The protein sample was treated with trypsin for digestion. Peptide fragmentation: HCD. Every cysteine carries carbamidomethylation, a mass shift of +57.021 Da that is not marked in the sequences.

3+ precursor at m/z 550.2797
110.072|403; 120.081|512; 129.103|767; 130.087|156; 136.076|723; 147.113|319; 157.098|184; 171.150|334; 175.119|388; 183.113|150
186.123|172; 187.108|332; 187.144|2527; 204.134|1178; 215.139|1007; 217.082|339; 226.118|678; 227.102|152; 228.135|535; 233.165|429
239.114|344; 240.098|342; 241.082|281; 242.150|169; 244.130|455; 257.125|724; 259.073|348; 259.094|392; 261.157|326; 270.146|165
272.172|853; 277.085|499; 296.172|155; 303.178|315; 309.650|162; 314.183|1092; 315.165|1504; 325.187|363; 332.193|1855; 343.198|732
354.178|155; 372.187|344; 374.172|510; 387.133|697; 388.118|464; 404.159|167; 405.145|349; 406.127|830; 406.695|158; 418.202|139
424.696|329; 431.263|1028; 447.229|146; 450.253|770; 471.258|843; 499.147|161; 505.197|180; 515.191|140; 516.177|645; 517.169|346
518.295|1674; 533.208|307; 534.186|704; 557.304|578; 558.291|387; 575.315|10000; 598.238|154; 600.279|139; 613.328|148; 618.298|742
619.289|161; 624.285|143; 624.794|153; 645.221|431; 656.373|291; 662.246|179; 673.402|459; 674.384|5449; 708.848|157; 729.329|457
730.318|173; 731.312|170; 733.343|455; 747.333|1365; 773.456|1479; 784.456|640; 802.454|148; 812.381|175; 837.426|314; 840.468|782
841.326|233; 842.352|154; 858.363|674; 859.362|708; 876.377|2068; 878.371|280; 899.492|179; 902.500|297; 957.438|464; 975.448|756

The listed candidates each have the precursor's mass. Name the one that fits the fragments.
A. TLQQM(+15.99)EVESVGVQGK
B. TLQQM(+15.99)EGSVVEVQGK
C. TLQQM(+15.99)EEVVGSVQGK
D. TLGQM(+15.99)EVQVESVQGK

C
Matching b and y ions: 12 for A, 10 for B, 16 for C and 6 for D.

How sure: 0.99
Peak labels:
575.315	y6
674.384	y7
187.144	a2
876.377	b7
332.193	y3
518.295	y5
315.165	y3-NH3
773.456	y8
747.333	b6
204.134	y2
314.183	y3-H2O
431.263	y4
215.139	b2
471.258	b4
406.127	int(M(+15.99)EE)
129.103	y1-H2O
975.448	b8
618.298	b5
343.198	b3
257.125	int(QQ)
859.362	b7-H2O M+1
534.186	int(QM(+15.99)EE)
387.133	int(QM(+15.99)E-H2O)
226.118	int(VGS-H2O)
858.363	b7-H2O
557.304	y6-H2O
228.135	int(VQ)
277.085	int(M(+15.99)E)
957.438	b8-H2O
388.118	int(M(+15.99)EE-H2O)
729.329	b6-H2O
244.130	int(VGS)
259.094	int(EE)
558.291	y6-NH3
325.187	b3-H2O
405.145	int(QM(+15.99)E)
259.073	int(M(+15.99)E-H2O)
372.187	int(GSVQ)
187.108	y2-NH3
147.113	y1
533.208	int(QQM(+15.99)E)
902.500	y9
656.373	y7-H2O
241.082	int(EE-H2O)
157.098	int(VG)
505.197	int(M(+15.99)EEV)
812.381	b7-CH4SO
186.123	y2-H2O
242.150	int(LQ)
404.159	int(QQM(+15.99))
708.848	y13-H2O^2
130.087	y1-NH3
600.279	b5-H2O